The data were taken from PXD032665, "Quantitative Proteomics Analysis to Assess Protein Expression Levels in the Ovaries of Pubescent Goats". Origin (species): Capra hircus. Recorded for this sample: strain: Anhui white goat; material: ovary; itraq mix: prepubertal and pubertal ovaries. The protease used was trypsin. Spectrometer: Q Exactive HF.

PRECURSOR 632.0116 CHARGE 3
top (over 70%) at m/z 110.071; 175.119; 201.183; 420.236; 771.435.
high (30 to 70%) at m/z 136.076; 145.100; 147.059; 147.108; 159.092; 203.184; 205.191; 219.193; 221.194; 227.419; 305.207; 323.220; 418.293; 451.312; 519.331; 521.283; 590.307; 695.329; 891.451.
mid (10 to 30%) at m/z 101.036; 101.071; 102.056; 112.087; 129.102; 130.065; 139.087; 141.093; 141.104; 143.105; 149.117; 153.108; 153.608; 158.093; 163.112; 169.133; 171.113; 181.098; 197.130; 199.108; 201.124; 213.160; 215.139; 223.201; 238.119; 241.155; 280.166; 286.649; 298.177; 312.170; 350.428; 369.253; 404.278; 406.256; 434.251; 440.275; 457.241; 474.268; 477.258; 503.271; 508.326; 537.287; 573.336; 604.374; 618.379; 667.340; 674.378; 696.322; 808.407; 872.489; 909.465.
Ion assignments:
| m/z | ion |
|---|---|
| 175.12 | y1 +R |
| 181.10 | y3^2+ +GE |
| 474.27 | y4 +L |
| 573.34 | y5 +V |
| 674.38 | y6 +T |
| 771.44 | y7 +P |
| 872.49 | y8 +T |
| 420.24 | b1 +[iTRAQ8plex]-D |
| 521.28 | b2 +T |
| 695.33 | b3 +C[Propionamide] |
| 808.41 | b4 +L |
| 909.47 | b5 +T |
| 158.09 | y1-NH3 |
| 457.24 | y4-NH3 |
| 503.27 | b2-H2O |
| 891.45 | b5-H2O |
| 667.34 | a3 |
| 280.17 | int PTV-H2O |
| 298.18 | int PTV |
| 102.06 | E immonium |
| 112.09 | R-NH3 immonium |
Possible sequences:
* [iTRAQ8plex]-DTC[Propionamide]LTITPTVLGER | 90%
PTMs: an iTRAQ 8-plex tag on the N-terminus and propionamide on C3
Elemental formula: C74[13C]7H140N21[15N]O27S
Theoretical neutral mass: 1893.0184 Da
Precursor error: -2.9 ppm
Share of listed intensity explained: 30%
Bond coverage: 12 of 13
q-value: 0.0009
Source protein: Sedoheptulokinase (SHPK, A0A452FTK4)
Taxon: Capra hircus
Observed mass: 1893.013 Da
Residues the ladder does not order: G12-E13